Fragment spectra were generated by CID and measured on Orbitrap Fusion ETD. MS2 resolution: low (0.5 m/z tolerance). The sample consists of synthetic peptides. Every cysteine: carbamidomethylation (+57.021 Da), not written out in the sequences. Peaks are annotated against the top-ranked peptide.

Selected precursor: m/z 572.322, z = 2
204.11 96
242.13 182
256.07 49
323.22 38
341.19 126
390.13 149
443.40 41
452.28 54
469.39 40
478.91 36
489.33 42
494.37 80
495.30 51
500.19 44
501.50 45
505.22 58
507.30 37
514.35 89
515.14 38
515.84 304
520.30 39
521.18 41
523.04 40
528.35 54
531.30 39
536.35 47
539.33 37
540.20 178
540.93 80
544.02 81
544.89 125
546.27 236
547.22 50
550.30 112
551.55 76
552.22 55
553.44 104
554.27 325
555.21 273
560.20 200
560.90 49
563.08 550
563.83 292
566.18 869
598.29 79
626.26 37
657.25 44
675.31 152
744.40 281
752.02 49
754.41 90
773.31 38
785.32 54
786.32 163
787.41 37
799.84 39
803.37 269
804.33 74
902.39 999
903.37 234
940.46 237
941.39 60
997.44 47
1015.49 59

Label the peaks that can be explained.
204.11 is y2, 390.13 is y4, 489.33 is y5, 546.27 is y6, 675.31 is y7, 803.37 is y8, 902.39 is y9, 515.84 is y10++, 242.13 is b2, 341.19 is b3, 469.39 is b4, 598.29 is b5, 754.41 is b7, 940.46 is b9, 997.44 is b10, 657.25 is y7-H2O, 785.32 is y8-H2O, 786.32 is y8-NH3, 323.22 is b3-H2O, 452.28 is b4-NH3, 563.08 is p-H2O++, 547.22 is y6 M+1, 787.41 is y8-NH3 M+1, 804.33 is y8 M+1, 903.37 is y9 M+1, 941.39 is b9 M+1

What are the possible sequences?
IKVQEGVGEGK
Est. probability: 99%

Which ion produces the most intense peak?
What appears at m/z 902.39 is y9, namely the last 9 residues (VQEGVGEGK), charge 1+.

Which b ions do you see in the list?
b2, b3, b4, b5, b7, b9 and b10.

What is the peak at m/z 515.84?
Peak at m/z 515.84, assigned y10++: the last 10 residues (KVQEGVGEGK), charge 2+.

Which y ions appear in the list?
y2, y4, y5, y6, y7, y8, y9 and y10.